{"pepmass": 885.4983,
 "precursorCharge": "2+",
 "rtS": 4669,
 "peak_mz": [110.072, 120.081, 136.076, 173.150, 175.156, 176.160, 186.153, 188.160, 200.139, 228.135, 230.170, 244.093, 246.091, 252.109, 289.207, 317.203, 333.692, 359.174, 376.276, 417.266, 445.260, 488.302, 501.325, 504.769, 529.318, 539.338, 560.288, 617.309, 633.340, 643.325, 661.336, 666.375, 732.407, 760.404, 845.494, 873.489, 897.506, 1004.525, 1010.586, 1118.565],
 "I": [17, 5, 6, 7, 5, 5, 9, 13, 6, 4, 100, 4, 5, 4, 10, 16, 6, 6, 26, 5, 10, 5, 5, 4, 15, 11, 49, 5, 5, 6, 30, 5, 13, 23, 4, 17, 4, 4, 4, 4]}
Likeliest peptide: (tmt)-SQDTVLMNLYK(tmt), probability 99%
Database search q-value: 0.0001
Protein's organism: Homo sapiens
Order not fixed by the main ion series: none
Labelled peaks: 136.076 imm(Y), 200.139 int. NL-CO, 228.135 int. NL, 230.170 intact tag, 244.093 int. QD, 246.091 int. MN, 289.207 a_1, 317.203 b_1, 359.174 int. LMN, 376.276 y_1, 417.266 a_2, 445.260 b_2, 539.338 y_2, 560.288 b_3, 633.340 a_4, 643.325 b_4-H2O, 661.336 b_4, 732.407 a_5, 760.404 b_5, 845.494 a_6, 873.489 b_6, 897.506 y_5, 1004.525 b_7, 1010.586 y_6, 1118.565 b_8

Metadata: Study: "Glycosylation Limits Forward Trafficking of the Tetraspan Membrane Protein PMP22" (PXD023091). The sample under study is from Homo sapiens. Sample conditions: strain: HEK293; material: cell lysate; treatment: anti-myc co-immunoprecipitation (PMP22 bait); extract: anti-myc immunoprecipitate; method: TMT 6-plex, MudPIT LC-MS/MS. The protease here was trypsin. Fragmentation = HCD.